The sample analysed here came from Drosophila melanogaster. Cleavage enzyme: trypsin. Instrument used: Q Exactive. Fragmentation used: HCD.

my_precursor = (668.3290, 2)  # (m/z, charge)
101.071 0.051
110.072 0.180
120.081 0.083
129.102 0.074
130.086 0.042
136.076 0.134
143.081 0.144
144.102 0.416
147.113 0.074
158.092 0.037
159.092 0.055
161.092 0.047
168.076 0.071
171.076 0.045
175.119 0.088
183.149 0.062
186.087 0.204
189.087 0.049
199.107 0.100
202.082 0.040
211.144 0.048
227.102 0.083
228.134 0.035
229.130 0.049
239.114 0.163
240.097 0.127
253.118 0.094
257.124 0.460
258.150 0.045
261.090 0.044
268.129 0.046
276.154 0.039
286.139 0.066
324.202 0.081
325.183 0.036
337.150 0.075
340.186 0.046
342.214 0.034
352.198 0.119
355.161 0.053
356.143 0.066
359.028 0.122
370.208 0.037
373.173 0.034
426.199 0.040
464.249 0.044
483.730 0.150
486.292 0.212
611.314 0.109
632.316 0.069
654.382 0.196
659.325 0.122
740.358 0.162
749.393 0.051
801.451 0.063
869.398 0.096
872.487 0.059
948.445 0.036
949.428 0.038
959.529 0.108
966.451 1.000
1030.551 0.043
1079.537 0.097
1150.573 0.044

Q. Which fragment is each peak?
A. 175.119 is y1 +R, 464.249 is y4 +TST, 611.314 is y5 +F, 740.358 is y6 +E, 869.398 is y7 +E, 966.451 is y8 +P, 483.730 is y8++, 1079.537 is y9 +L, 1150.573 is y10 +A, 186.087 is b2 +QG, 257.124 is b3 +A, 370.208 is b4 +L, 426.199 is y7-H2O++, 948.445 is y8-H2O, 949.428 is y8-NH3, 168.076 is b2-H2O, 239.114 is b3-H2O, 240.097 is b3-NH3, 352.198 is b4-H2O, 101.071 is a1, 158.092 is a2, 229.130 is a3, 342.214 is a4, 659.325 is precursor-H2O++, 161.092 is int(TS-CO), 171.076 is int(TS-H2O), 183.149 is int(LP-CO), 189.087 is int(TS), 199.107 is int(PE-CO), 211.144 is int(LP), 227.102 is int(PE), 340.186 is int(LPE), 356.143 is int(PEE), 120.081 is Imm-F

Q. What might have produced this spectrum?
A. QGALPEEFTSTR (prob. 99%)

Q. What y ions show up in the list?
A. y1, y4, y5, y6, y7, y8, y9 and y10.